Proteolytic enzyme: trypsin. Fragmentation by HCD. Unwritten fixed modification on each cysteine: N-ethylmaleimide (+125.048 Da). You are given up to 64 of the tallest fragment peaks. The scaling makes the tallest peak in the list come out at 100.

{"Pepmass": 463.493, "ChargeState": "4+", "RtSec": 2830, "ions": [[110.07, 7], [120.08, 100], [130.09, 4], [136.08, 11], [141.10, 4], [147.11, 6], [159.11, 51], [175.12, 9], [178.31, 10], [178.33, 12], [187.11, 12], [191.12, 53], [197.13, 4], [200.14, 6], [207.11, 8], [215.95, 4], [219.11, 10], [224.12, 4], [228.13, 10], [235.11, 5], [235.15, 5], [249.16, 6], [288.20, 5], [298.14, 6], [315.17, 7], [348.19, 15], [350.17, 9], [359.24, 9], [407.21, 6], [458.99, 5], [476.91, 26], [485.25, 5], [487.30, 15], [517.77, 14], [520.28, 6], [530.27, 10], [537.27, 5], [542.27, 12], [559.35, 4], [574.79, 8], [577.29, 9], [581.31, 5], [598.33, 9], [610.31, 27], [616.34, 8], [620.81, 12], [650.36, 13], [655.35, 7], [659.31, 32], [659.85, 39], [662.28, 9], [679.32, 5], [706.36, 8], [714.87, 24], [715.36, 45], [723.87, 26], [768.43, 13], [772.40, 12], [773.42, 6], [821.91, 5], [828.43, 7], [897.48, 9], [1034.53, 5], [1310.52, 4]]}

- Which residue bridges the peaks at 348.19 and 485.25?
  Gap of 137.06 observed, consistent with residue mass 137.06 for histidine (H).

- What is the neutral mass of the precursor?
  Result 1849.943 Da; calc: (m/z − 1.00728) × 4.

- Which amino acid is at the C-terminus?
  Lysine, K.

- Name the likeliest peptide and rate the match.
  AFSVQVANHELLGHGSGK, probability 0.99

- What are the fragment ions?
  110.07 [imm. H], 120.08 [imm. F], 130.09 [y1-NH3], 147.11 [y1], 187.11 [y2-NH3], 191.12 [a2], 200.14 [internal VQ-CO], 207.11 [internal FS-CO], 219.11 [b2], 228.13 [internal VQ], 235.11 [internal FS], 315.17 [internal SVQ], 348.19 [y4], 407.21 [y12^3], 458.99 [prec-H2O^4], 485.25 [y5], 517.77 [y10^2], 542.27 [y6], 574.79 [y11^2], 610.31 [y12^2], 655.35 [y7], 659.85 [y13^2], 714.87 [y14-H2O^2], 715.36 [y14-NH3^2], 723.87 [y14^2], 768.43 [y8], 772.40 [b15-NH3^2], 773.42 [y15^2], 897.48 [y9], 1034.53 [y10]

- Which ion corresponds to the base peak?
  m/z 120.08 is due to imm. F, that is, the immonium ion of phenylalanine.